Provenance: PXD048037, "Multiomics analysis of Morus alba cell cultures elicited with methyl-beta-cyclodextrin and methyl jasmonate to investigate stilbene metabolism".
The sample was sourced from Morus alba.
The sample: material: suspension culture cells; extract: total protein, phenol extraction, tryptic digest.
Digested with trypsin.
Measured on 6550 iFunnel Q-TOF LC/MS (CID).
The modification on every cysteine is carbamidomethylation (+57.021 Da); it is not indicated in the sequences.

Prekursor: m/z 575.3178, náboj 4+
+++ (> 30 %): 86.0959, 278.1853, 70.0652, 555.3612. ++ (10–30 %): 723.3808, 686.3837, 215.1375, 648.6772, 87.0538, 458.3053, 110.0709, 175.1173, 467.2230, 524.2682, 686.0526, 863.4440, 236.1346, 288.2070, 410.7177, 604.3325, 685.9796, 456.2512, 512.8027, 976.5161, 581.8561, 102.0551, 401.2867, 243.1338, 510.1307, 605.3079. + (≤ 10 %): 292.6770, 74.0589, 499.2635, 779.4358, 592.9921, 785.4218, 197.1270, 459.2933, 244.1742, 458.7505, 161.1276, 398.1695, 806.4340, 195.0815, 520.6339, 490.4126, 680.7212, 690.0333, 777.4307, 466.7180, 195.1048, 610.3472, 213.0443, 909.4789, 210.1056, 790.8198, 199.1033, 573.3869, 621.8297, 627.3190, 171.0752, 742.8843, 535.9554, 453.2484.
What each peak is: 175.12 y1, 288.21 y2, 401.29 y3, 458.31 y4, 555.36 y5, 278.19 y5++, 779.44 y14++, 686.05 y18+++, 243.13 b2, 723.38 b6-H2O, 410.72 b7-H2O++, 806.43 b14-NH3++, 863.44 b15-H2O++, 102.06 a1, 215.14 a2, 499.26 internal IDRN, 70.07 imm P, 86.10 imm L/I, 87.05 imm N, 110.07 imm H, 686.38 y18+++ isotope
Peptide call: EIIDRNPELAHILNDPGILR
Match confidence: 90%
Calculated monoisotopic mass: 2297.2492 Da
Mass error: -3.1 ppm
Matched intensity: 54%
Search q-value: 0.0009
Measured neutral mass: 2297.242 Da